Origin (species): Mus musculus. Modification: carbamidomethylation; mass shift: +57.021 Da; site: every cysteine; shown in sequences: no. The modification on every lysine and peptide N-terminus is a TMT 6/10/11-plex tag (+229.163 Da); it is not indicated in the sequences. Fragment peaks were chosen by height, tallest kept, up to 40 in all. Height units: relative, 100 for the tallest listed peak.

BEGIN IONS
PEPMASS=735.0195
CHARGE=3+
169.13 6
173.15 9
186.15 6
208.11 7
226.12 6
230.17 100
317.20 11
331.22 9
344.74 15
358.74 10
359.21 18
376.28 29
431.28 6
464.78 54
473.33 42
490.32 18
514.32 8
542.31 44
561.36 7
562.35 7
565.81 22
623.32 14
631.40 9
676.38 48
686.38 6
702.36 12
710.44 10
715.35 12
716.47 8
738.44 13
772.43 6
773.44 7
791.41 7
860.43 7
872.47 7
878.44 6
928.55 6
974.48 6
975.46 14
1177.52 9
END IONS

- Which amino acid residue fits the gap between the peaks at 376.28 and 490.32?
  The spacing of 114.04 matches asparagine (N), whose residue mass is 114.04.

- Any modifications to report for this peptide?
  Yes, as follows: phosphorylation on S8.

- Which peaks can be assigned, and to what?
  376.28: y1+ +K; 490.32: y2+ +N; 676.38: y4+ +GE; 791.41: y5+ +D; 359.21: b1+ +E; 716.47: b2+ +K; 358.74: b2++; 928.55: b4+ +PD; 464.78: b4++; 565.81: b6++ +SD; 623.32: b7++ +D; 860.43: y6-H3PO4+; 975.46: y7-H3PO4+; 1177.52: y9-H3PO4+; 715.35: b9-H3PO4++; 331.22: a1+; 702.36: prec-H3PO4+++; 230.17: intact tag

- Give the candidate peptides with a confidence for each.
  EKPDSDDS[+79.9663]DGENK
Conf.: 0.98

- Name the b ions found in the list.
  b1, b2, b4, b6 and b7.